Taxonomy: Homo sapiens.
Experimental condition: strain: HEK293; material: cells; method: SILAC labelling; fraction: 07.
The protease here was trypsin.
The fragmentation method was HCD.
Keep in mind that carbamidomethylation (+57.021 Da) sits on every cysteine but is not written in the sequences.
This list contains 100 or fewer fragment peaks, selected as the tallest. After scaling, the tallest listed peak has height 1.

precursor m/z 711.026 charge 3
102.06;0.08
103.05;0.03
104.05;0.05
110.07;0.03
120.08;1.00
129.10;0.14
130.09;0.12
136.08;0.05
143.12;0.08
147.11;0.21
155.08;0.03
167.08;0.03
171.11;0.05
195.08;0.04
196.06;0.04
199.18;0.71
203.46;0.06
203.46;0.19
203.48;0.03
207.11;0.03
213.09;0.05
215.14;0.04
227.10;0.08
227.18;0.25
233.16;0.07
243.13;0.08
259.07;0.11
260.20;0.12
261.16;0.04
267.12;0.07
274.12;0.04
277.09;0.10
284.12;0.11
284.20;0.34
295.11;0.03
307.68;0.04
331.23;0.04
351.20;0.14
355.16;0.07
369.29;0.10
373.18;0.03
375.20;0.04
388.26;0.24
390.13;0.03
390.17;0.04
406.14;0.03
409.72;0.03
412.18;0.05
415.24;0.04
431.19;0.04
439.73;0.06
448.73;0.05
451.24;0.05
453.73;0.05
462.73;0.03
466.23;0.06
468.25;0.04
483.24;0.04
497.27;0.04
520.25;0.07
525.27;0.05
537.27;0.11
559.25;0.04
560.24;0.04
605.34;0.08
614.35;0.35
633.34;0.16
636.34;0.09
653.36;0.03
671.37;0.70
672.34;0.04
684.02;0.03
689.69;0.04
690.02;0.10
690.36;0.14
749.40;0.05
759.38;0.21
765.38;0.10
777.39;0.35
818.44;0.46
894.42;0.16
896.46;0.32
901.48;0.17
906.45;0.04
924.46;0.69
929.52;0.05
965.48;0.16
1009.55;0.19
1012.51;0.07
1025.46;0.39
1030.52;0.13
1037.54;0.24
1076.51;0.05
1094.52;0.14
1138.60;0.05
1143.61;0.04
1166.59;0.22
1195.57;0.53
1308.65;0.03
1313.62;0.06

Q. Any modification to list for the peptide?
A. Yes, the following: oxidation on M11.

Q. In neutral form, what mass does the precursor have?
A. Result 2130.056 Da; calc: (m/z − 1.00728) × 3.

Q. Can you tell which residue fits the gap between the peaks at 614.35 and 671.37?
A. A gap of 57.02 fits glycine (G), residue mass 57.02.

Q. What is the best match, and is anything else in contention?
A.
1) SREFIGSFLEM[+15.9949]FGPEGALK (very high)

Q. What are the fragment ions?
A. {"immonium F": 120.08, "y(7)": 671.37, "b(8)": 924.46, "y(8)": 818.44, "y(6)": 614.35, "b(7)": 777.39, "a(8)": 896.46, "y(4)": 388.26, "b(9)": 1037.54, "b(10)": 1166.59, "y(1)": 147.11, "b(7)-H2O": 759.38, "a(9)": 1009.55, "y(9)-CH4SO": 901.48, "b(5)": 633.34, "y(9)": 965.48, "y(10)": 1094.52, "y(1)-H2O": 129.10, "b(6)": 690.36, "y(10)-CH4SO": 1030.52, "y(2)": 260.20, "y(1)-NH3": 130.09, "int. GPE": 284.12, "int. EM[+15.9949]-H2O": 259.07, "int. EM[+15.9949]": 277.09, "prec-CH4SO+++ isotope": 690.02, "immonium E": 102.06, "a(5)": 605.34, "int. LE": 243.13, "int. IG-CO": 143.12, "int. PE": 227.10, "int. M[+15.9949]F-CO": 267.12, "int. FI-CO": 233.16, "int. PEGA": 355.16, "b(4)": 520.25, "b(11)": 1313.62, "b(8)-H2O++": 453.73, "int. IG": 171.11, "y(9)-CH4SO++": 451.24, "y(10)-H2O": 1076.51, "immonium M": 104.05, "a(7)": 749.40, "int. LEM[+15.9949]": 390.17, "y(9)++": 483.24, "y(3)": 331.23, "int. PEGAL": 468.25, "b(8)-H2O": 906.45, "prec-CH4SO+++": 689.69, "y(6)++": 307.68, "int. LE-CO": 215.14, "y(11)-CH4SO": 1143.61, "int. FI": 261.16, "int. FGPE": 431.19, "int. M[+15.9949]F": 295.11, "y(7)-H2O": 653.36, "b(8)++": 462.73, "b(3)": 373.18, "int. GP": 155.08, "y(8)++": 409.72}

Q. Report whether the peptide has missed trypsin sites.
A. 1, on the C-terminal side of R2.

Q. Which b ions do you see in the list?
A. b3, b4, b5, b6, b7, b8, b9, b10 and b11.

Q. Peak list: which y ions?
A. y1, y2, y3, y4, y6, y7, y8, y9 and y10.